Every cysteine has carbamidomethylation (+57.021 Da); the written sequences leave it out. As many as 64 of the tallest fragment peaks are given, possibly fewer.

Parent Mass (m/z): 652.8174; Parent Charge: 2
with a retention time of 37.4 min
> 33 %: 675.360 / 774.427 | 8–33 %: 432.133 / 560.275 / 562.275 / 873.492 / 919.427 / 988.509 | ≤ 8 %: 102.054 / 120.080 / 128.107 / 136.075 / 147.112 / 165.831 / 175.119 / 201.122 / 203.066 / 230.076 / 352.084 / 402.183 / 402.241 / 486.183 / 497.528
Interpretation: SDNDVVICGAVR
Posterior probability: 99%
Could also be: -
Theoretical neutral mass: 1303.6190 Da | Mass error: +0.9 ppm | Explained intensity: 77% | Cleavages seen: 8 of 11 | Order not shown by the fragments: S1-D2, G9-V11
Fragment matches: 175.119 y1, 203.066 b2, 230.076 int. DN, 402.241 y4, 432.133 b4, 562.275 y5, 675.360 y6, 774.427 y7, 873.492 y8, 988.509 y9

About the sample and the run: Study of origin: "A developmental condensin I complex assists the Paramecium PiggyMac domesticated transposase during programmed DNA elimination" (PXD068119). The origin of the sample is Paramecium tetraurelia. The study asks how the Paramecium PiggyMac (Pgm) domesticated transposase and its PgmL partners are targeted during programmed DNA elimination. Proximity labelling proteomes of Pgm and PgmL4a revealed condensin I subunits, and immunoprecipitations of a developmental condensin tested its physical links to the cleavage machinery. Digestion enzyme: trypsin. The instrument used was timsTOF Pro 2.